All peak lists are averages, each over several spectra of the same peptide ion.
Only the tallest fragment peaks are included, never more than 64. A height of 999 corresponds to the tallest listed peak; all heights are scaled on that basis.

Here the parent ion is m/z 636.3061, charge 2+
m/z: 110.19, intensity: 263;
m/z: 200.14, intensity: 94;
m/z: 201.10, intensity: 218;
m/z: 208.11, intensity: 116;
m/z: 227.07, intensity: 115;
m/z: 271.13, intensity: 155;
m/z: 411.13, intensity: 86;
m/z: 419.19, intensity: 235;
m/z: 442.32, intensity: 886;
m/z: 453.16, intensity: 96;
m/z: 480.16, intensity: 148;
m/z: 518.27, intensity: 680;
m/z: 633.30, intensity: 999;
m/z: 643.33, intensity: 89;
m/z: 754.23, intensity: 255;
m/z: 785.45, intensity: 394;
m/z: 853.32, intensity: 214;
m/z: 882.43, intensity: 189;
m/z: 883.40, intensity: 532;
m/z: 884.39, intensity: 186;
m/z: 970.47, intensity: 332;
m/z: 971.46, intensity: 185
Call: DGESHLDVMLR
Chance of being right: 99%
Mods: none
Cleavages seen: 5 of 10
Stretches of unproven order: D1-E3, H5-L6, M9-R11
Peak labels:
m/z: 110.19, intensity: 263, ion: imm(H);
m/z: 200.14, intensity: 94, ion: n/a;
m/z: 201.10, intensity: 218, ion: n/a;
m/z: 208.11, intensity: 116, ion: n/a;
m/z: 227.07, intensity: 115, ion: n/a;
m/z: 271.13, intensity: 155, ion: y2-NH3;
m/z: 411.13, intensity: 86, ion: n/a;
m/z: 419.19, intensity: 235, ion: y3;
m/z: 442.32, intensity: 886, ion: y7 2+;
m/z: 453.16, intensity: 96, ion: n/a;
m/z: 480.16, intensity: 148, ion: n/a;
m/z: 518.27, intensity: 680, ion: y4;
m/z: 633.30, intensity: 999, ion: y5;
m/z: 643.33, intensity: 89, ion: n/a;
m/z: 754.23, intensity: 255, ion: b7;
m/z: 785.45, intensity: 394, ion: n/a;
m/z: 853.32, intensity: 214, ion: b8;
m/z: 882.43, intensity: 189, ion: n/a;
m/z: 883.40, intensity: 532, ion: y7;
m/z: 884.39, intensity: 186, ion: y7 isotope;
m/z: 970.47, intensity: 332, ion: y8;
m/z: 971.46, intensity: 185, ion: y8 isotope

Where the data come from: Organism of origin: Zea mays. Fragmentation | HCD. Low-resolution MS/MS; allow 0.5 m/z on fragment masses.